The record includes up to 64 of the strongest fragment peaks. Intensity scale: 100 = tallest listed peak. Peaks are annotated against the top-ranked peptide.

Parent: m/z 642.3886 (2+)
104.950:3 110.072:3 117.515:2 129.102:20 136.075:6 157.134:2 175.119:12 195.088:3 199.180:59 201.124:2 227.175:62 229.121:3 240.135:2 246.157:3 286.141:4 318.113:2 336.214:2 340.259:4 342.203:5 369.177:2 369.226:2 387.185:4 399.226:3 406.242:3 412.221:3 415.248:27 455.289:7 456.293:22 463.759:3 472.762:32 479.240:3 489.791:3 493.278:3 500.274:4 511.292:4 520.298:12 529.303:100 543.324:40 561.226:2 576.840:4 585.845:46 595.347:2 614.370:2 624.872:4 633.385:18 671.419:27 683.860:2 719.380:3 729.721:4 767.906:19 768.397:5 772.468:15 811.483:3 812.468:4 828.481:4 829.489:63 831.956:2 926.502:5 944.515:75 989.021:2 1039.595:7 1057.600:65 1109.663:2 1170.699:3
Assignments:
ion	m/z
y1	175.119
a2	199.180
b2	227.175
y2	246.157
int. LDG	286.141
y6 2+	336.214
b3	340.259
int. LLD	342.203
int. LDGT	387.185
int. LLDG	399.226
y8-H2O 2+	406.242
y8 2+	415.248
b4	455.289
y4	456.293
y9-H2O 2+	463.759
y9 2+	472.762
y10-H2O 2+	520.298
y10 2+	529.303
y5	543.324
y11-H2O 2+	576.840
y11 2+	585.845
b6-H2O	595.347
p-H2O 2+	633.385
y6	671.419
y7	772.468
y8-H2O	811.483
y8-NH3	812.468
b8	828.481
y8	829.489
y9-H2O	926.502
y9	944.515
y10-H2O	1039.595
y10	1057.600
b11	1109.663
ID: LLLDGTKSPIAR
Match confidence: 0.99
Modifications: none; Elemental formula: C57H102N16O17; Calculated mass: 1282.7609 Da; Error: +1.4 ppm; Intensity explained: 86%; Cleavages seen: 10 of 11; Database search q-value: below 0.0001; Species: Akkermansia muciniphila; Neutral mass: 1282.763 Da; Residues whose order the peaks leave open: P9-I10

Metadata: The sample under study is from Akkermansia muciniphila ATCC BAA-835. Experimental condition: strain: MucT (ATCC BAA-835); material: cells; medium: basal medium; treatment: vehicle control; time: 21 h. Protein cleavage by trypsin. Precursors were fragmented using HCD; instrument: Orbitrap Exploris 480.